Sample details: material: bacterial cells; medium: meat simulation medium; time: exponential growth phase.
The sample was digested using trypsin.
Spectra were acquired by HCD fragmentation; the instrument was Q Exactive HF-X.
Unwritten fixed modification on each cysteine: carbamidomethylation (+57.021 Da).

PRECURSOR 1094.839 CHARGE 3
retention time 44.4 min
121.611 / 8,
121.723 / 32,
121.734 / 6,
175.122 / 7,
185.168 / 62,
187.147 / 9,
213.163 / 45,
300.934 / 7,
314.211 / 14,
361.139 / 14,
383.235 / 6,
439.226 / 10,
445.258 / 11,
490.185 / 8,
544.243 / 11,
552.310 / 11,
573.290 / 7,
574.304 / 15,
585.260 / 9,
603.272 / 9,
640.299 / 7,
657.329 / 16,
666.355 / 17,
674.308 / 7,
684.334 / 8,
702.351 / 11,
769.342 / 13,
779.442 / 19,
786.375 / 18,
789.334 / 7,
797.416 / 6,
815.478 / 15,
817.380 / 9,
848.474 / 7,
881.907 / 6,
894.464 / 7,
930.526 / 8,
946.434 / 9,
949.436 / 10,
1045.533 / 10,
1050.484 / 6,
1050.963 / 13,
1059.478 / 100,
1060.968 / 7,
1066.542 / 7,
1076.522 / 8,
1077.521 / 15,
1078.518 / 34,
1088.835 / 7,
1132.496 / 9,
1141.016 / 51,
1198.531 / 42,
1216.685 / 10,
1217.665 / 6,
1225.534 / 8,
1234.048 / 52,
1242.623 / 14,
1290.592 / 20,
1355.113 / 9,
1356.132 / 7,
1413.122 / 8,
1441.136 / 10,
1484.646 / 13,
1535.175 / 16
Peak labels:
ion	m/z
y1	175.122
y4	445.258
y5	574.304
y7	815.478
y8	930.526
y9	1045.533
y25^2	1413.122
b2	213.163
b3	314.211
b6	573.290
b7	702.351
b25^2	1355.113
y19-H2O^2	1050.963
y20-H2O^2	1132.496
y22-H2O^2	1225.534
b4-H2O	383.235
b7-H2O	684.334
b8-H2O	797.416
a2	185.168
precursor-H2O^3	1088.835
int(TSGD)	361.139
Match: LVTSGDELADYPEEESDNSADDDLKEAQAR
Match confidence: strong, 90%
Formula: C134H208N36O60; Calculated mass: 3281.4331 Da; Share of listed intensity explained: 30%; Backbone bonds with an ion: 11 of 29; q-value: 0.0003; Taxon: Carnobacterium divergens; Neutral mass: 3281.495 Da